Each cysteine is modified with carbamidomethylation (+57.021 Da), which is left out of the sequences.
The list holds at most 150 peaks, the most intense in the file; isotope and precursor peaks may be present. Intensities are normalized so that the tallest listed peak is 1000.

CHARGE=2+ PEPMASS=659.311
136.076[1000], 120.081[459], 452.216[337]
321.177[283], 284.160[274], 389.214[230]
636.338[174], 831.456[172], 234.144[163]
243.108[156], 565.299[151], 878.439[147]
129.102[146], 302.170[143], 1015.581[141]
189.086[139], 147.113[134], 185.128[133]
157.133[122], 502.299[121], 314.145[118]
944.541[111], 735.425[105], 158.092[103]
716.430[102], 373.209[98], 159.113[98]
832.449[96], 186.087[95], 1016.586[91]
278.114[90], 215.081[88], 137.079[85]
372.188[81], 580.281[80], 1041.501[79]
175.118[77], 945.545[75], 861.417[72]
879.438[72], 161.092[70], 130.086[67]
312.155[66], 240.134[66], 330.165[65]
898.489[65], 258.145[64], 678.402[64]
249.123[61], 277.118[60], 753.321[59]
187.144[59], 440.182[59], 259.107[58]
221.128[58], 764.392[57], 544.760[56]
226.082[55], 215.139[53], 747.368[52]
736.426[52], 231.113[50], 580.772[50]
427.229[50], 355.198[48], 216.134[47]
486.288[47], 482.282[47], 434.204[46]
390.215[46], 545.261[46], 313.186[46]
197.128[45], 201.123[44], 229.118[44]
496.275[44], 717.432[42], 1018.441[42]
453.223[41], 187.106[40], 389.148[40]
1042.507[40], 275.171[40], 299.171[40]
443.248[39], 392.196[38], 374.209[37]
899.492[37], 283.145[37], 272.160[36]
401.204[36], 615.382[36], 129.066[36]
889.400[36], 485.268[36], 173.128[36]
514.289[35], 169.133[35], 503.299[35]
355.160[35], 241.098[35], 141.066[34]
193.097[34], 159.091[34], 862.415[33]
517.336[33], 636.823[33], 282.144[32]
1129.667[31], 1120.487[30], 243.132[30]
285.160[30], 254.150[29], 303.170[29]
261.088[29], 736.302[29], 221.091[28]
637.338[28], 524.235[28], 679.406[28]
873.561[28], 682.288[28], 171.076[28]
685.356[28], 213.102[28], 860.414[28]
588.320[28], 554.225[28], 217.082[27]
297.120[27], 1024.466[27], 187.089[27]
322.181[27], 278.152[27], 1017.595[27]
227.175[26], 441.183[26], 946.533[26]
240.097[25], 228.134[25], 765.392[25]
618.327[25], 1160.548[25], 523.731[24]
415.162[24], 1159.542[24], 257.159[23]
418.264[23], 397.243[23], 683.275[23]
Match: (fo)-TFYNQAIMSSK
Confidence: 60%
Other possibilities: T(fo)FYNQAIMSSK (25%)
Protein match: Methylcrotonoyl-CoA carboxylase beta chain, mitochondrial (MCCC2, Q9HCC0) | Species: Homo sapiens | Measured neutral mass: 1316.607 Da
Interpreted peaks under the best match:
| m/z | ion |
|---|---|
| 136.076 | imm(Y) |
| 120.081 | imm(F) |
| 452.216 | y4+ |
| 321.177 | y3+ |
| 636.338 | y6+ |
| 234.144 | y2+ |
| 243.108 | int. NQ |
| 565.299 | y5+ |
| 878.439 | y8+ |
| 129.102 | y1-H2O+ |
| 147.113 | y1+ |
| 185.128 | int. AI |
| 157.133 | int. AI-CO |
| 314.145 | int. NQA |
| 278.114 | int. YN |
| 137.079 | imm(Y) 13C |
| 1041.501 | y9+ |
| 861.417 | y8-NH3+ |
| 879.438 | y8+ 13C |
| 130.086 | y1-NH3+ |
| 249.123 | a2+ |
| 277.118 | b2+ |
| 753.321 | b6+ |
| 440.182 | b3+ |
| 259.107 | b2-H2O+ |
| 764.392 | y7+ |
| 747.368 | y7-NH3+ |
| 427.229 | int. NQAI |
| 216.134 | y2-H2O+ |
| 434.204 | y4-H2O+ |
| 313.186 | int. QAI |
| 453.223 | y4+ 13C |
| 1042.507 | y9+ 13C |
| 862.415 | y8-NH3+ 13C |
| 637.338 | y6+ 13C |
| 682.288 | b5+ |
| 554.225 | b4+ |
| 1024.466 | y9-NH3+ |
| 322.181 | y3+ 13C |
| 441.183 | b3+ 13C |
| 765.392 | y7+ 13C |
| 618.327 | y6-H2O+ |

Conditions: The origin of the sample is Homo sapiens. Conditions of this sample: strain: HEK 293 Jump In T-REx; material: cells; genotype: overexpression of strep-HA-tagged SLC15A3; treatment: doxycycline induction; dose: 1 µg/mL doxycycline; time: 24 h induction; medium: high-glucose DMEM with 10% FBS; extract: StrepTactin affinity purification. Enzyme used for proteolysis: trypsin. Fragmentation: HCD; instrument: Q Exactive.